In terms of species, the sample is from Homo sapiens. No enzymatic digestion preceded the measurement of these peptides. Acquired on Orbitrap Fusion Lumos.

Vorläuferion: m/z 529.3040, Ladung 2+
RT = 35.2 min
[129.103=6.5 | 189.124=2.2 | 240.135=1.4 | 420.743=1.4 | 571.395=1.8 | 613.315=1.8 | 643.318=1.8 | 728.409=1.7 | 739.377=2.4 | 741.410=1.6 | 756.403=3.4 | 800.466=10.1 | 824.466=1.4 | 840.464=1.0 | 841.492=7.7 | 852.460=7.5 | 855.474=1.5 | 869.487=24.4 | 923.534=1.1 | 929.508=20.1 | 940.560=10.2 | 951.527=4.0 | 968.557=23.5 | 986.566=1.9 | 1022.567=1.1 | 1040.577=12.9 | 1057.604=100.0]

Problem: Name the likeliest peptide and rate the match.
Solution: KENDRILVA, probability 99%

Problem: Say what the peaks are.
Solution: y2 (189.12), b2-H2O (240.14), y5 (571.40), b5 (643.32), a6 (728.41), b6-NH3 (739.38), b6 (756.40), y7 (800.47), a7 (841.49), b7-NH3 (852.46), b7 (869.49), y8 (929.51), a8 (940.56), b8-NH3 (951.53), b8 (968.56), parent (1057.60)

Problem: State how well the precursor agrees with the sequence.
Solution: The mass error is +0.7 ppm, as the calculated m/z is 529.3037.

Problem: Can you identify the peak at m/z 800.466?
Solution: The annotation at m/z 800.466 is y7, which stands for the last 7 residues (NDRILVA), charge 1+.

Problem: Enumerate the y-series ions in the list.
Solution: y2, y5, y7 and y8.